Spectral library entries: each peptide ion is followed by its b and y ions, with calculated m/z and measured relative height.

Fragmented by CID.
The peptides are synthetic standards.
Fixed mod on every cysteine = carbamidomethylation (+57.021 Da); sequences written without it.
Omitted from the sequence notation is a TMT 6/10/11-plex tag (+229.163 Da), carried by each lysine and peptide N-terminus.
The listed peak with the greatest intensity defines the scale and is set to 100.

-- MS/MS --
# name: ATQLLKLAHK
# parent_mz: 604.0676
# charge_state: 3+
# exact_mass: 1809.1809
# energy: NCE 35
│ m/z │ Height │ annotation │
│ 257.17 │ 1 │ y2++ │
│ 301.21 │ 8 │ b1+ │
│ 376.28 │ 76 │ y1+ │
│ 402.26 │ 5 │ b2+ │
│ 513.33 │ 64 │ y2+ │
│ 527.86 │ 32 │ y5++ │
│ 530.31 │ 33 │ b3+ │
│ 557.37 │ 68 │ b6++ │
│ 584.37 │ 87 │ y3+ │
│ 613.92 │ 61 │ b7++ │
│ 640.94 │ 22 │ y7++ │
│ 643.40 │ 21 │ b4+ │
│ 649.43 │ 100 │ b8++ │
│ 697.46 │ 31 │ y4+ │
│ 704.97 │ 16 │ y8++ │
│ 717.96 │ 52 │ b9++ │
│ 755.50 │ 40 │ y9++ │
│ 756.48 │ 23 │ b5+ │
│ 1054.71 │ 7 │ y5+ │
│ 1113.74 │ 1 │ b6+ │
│ 1167.80 │ 1 │ y6+ │
│ 1226.82 │ 2 │ b7+ │
│ 1280.88 │ 2 │ y7+ │
│ 1297.86 │ 3 │ b8+ │

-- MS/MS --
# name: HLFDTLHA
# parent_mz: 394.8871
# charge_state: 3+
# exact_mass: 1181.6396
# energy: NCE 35
│ m/z │ Height │ annotation │
│ 184.12 │ 3 │ b1++ │
│ 221.13 │ 1 │ y4++ │
│ 227.11 │ 10 │ y2+ │
│ 240.66 │ 11 │ b2++ │
│ 278.64 │ 2 │ y5++ │
│ 314.19 │ 17 │ b3++ │
│ 340.20 │ 6 │ y3+ │
│ 352.17 │ 14 │ y6++ │
│ 367.23 │ 100 │ b1+ │
│ 371.71 │ 44 │ b4++ │
│ 408.72 │ 7 │ y7++ │
│ 422.23 │ 24 │ b5++ │
│ 441.25 │ 13 │ y4+ │
│ 478.77 │ 9 │ b6++ │
│ 480.31 │ 43 │ b2+ │
│ 547.30 │ 5 │ b7++ │
│ 556.27 │ 60 │ y5+ │
│ 703.34 │ 20 │ y6+ │
│ 843.46 │ 4 │ b5+ │

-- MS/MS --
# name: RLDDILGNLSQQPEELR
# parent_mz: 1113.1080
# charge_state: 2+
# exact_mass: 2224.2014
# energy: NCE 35
│ m/z │ Height │ annotation │
│ 386.27 │ 7 │ b1+ │
│ 614.38 │ 44 │ b3+ │
│ 643.34 │ 7 │ y5+ │
│ 729.41 │ 93 │ b4+ │
│ 771.40 │ 10 │ y6+ │
│ 791.94 │ 5 │ b12++ │
│ 806.42 │ 2 │ y14++ │
│ 840.47 │ 2 │ b13++ │
│ 842.49 │ 2 │ b5+ │
│ 920.48 │ 5 │ y16++ │
│ 955.58 │ 10 │ b6+ │
│ 969.51 │ 17 │ b15++ │
│ 986.49 │ 10 │ y8+ │
│ 1012.60 │ 27 │ b7+ │
│ 1026.05 │ 10 │ b16++ │
│ 1126.64 │ 2 │ b8+ │
│ 1213.62 │ 2 │ y10+ │
│ 1239.73 │ 2 │ b9+ │
│ 1270.64 │ 10 │ y11+ │
│ 1383.72 │ 12 │ y12+ │
│ 1454.82 │ 15 │ b11+ │
│ 1496.81 │ 100 │ y13+ │
│ 1582.88 │ 12 │ b12+ │
│ 1611.83 │ 54 │ y14+ │
│ 1726.86 │ 2 │ y15+ │
│ 1808.97 │ 10 │ b14+ │
│ 1839.94 │ 5 │ y16+ │
│ 1938.01 │ 15 │ b15+ │

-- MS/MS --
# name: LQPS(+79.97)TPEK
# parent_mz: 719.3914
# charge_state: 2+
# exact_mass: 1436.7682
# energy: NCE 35
│ m/z │ Height │ annotation │
│ 343.25 │ 22 │ b1+ │
│ 376.28 │ 19 │ y1+ │
│ 471.31 │ 100 │ b2+ │
│ 505.32 │ 5 │ y2+ │
│ 568.37 │ 2 │ b3+ │
│ 602.37 │ 31 │ y3+ │
│ 703.42 │ 35 │ y4+ │
│ 735.36 │ 2 │ b4+ │
│ 836.41 │ 7 │ b5+ │
│ 870.42 │ 33 │ y5+ │
│ 933.46 │ 1 │ b6+ │
│ 967.47 │ 30 │ y6+ │
│ 1062.51 │ 5 │ b7+ │

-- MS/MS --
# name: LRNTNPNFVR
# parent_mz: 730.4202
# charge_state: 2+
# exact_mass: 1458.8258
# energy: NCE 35
│ m/z │ Height │ annotation │
│ 274.19 │ 4 │ y2+ │
│ 343.25 │ 11 │ b1+ │
│ 414.75 │ 5 │ b5++ │
│ 421.26 │ 6 │ y3+ │
│ 463.27 │ 7 │ b6++ │
│ 481.25 │ 1 │ y8++ │
│ 499.36 │ 14 │ b2+ │
│ 520.30 │ 80 │ b7++ │
│ 535.30 │ 2 │ y4+ │
│ 559.30 │ 7 │ y9++ │
│ 593.83 │ 100 │ b8++ │
│ 613.40 │ 11 │ b3+ │
│ 632.35 │ 34 │ y5+ │
│ 643.36 │ 82 │ b9++ │
│ 714.45 │ 8 │ b4+ │
│ 746.39 │ 11 │ y6+ │
│ 828.49 │ 40 │ b5+ │
│ 847.44 │ 18 │ y7+ │
│ 925.54 │ 3 │ b6+ │
│ 961.48 │ 43 │ y8+ │
│ 1039.58 │ 17 │ b7+ │
│ 1117.59 │ 2 │ y9+ │
│ 1186.65 │ 18 │ b8+ │
│ 1285.72 │ 57 │ b9+ │